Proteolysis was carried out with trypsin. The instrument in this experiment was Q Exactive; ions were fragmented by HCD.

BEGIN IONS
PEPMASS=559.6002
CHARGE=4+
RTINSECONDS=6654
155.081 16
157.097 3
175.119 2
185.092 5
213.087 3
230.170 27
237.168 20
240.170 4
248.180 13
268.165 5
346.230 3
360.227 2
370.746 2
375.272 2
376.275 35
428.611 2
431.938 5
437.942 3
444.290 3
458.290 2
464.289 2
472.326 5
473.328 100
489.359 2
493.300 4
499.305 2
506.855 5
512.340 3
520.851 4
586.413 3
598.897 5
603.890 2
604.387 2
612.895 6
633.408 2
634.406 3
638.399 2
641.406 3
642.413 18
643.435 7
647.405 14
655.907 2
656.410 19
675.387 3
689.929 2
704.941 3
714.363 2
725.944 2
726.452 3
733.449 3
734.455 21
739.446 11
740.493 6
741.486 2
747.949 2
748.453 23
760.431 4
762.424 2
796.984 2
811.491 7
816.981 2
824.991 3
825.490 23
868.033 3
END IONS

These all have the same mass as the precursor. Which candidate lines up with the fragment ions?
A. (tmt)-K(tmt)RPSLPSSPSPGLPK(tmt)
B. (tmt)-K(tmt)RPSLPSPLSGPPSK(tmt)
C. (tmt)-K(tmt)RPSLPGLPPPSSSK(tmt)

A.

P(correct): 99%
Fragment matches: internal-PG 155.081, internal-PS-CO 157.097, internal-PS 185.092, cleaved tag 230.170, y2^2 237.168, internal-PGL 268.165, y5^2 370.746, y1 376.275, b8^3 437.942, y2 473.328, b10^3 499.305, b5-NH3^2 512.340, b5^2 520.851, y3 586.413, b7-H2O^2 603.890, b7-NH3^2 604.387, b7^2 612.895, y4 643.435, b8-H2O^2 647.405, b8^2 656.410, b9^2 704.941, b10-H2O^2 739.446, y5 740.493, b10^2 748.453, b11^2 796.984, b12-NH3^2 816.981, b12^2 825.490